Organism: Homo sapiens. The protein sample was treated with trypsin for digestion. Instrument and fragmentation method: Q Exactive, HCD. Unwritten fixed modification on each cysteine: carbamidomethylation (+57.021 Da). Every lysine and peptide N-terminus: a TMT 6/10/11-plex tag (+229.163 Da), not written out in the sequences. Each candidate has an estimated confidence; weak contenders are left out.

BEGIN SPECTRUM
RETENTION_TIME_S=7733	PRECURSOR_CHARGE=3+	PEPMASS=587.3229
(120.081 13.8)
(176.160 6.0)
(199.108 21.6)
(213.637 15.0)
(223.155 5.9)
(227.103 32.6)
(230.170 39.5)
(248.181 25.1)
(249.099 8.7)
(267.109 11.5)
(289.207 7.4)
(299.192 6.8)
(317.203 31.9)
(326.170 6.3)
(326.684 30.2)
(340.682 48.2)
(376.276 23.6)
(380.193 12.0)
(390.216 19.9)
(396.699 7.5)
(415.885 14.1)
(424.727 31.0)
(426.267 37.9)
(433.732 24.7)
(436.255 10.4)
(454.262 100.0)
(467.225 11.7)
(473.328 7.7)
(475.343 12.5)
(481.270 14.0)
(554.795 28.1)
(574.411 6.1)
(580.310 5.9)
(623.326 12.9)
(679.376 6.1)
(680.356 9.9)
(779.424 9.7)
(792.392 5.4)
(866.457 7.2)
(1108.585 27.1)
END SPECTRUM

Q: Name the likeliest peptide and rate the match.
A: SHPEVSIEHLGQVV
Certainty: confident

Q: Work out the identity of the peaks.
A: int(PE-CO) 199.11; int(PE) 227.10; tag ion 230.17; int(EH-H2O) 249.10; int(EH) 267.11; a1 289.21; b1 317.20; int(PEV) 326.17; b4^2 340.68; int(IEH) 380.19; b5^2 390.22; b6-H2O^2 424.73; a2 426.27; b6^2 433.73; b2-H2O 436.26; b2 454.26; int(SIEH) 467.23; b7-H2O^2 481.27; b8^2 554.80; b9^2 623.33; b4 680.36; b5 779.42; b6 866.46; b8 1108.59